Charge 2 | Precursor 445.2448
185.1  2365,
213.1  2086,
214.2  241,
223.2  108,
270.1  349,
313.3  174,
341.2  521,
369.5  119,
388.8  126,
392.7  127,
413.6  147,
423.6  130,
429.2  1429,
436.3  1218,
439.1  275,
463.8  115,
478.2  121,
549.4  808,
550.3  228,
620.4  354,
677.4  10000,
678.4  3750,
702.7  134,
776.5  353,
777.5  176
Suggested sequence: LVGAAEAMK
Match confidence: high
Precursor error: +1.3 ppm
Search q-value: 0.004
Source protein: RNA exonuclease 5 (REXO5, Q96IC2)
Protein positions: 25-33
Neutral mass: 888.475 Da
Residues the ladder does not order: A5-K9
Matched peaks:
- a2, 185.1
- b2, 213.1
- b3, 270.1
- b4, 341.2
- precursor-H2O++, 436.3
- y5, 549.4
- y5 13C, 550.3
- y6, 620.4
- y7, 677.4
- y7 13C, 678.4
- y8, 776.5
- y8 13C, 777.5

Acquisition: This one is from Homo sapiens. Proteolysis: trypsin. Instrument used: LTQ Orbitrap Velos. Fragmentation used: CID. The fragment scans are low resolution (about ±0.5 m/z).